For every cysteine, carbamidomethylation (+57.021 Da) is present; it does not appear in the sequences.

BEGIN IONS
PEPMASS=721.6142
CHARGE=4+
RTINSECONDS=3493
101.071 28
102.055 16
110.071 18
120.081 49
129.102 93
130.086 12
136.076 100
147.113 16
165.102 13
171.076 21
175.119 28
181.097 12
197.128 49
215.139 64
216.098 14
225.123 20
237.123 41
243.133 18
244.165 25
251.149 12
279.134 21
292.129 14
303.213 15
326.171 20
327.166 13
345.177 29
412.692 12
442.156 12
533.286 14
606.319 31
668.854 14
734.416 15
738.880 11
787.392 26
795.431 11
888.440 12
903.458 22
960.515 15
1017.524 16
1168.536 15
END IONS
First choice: ELTYQNTDLSEIKEEEQVKSTDRK (90%)
Mods: none; Precursor error: +4.6 ppm; Backbone bonds with an ion: 9 of 23; Residues the ladder does not order: E1-L2, T3-T7, D8-L9, S10-E11, K13-V18, S20-D22
Labelled peaks:
147.113,y1
303.213,y2
606.319,y5
734.416,y6
738.880,y12(2+)
795.431,y13(2+)
903.458,y15(2+)
1017.524,y17(2+)
243.133,b2
129.102,y1-18
130.086,y1-17
225.123,b2-18
326.171,b3-18
102.055,a1
215.139,a2
101.071,imm(Q)
136.076,imm(Y)

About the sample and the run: The sample material stems from Homo sapiens. Cultured ZR-75-1 cells fractionated into cytoplasmic fraction, proteins digested with trypsin, label-free LC-MS/MS on a Q Exactive; duplicate injections per sample. The sample: strain: ZR-75-1; material: cultured breast cancer cells; health: breast carcinoma cell line; method: label-free LC-MS/MS, Q Exactive. Digestion: trypsin. How were the ions fragmented? By HCD.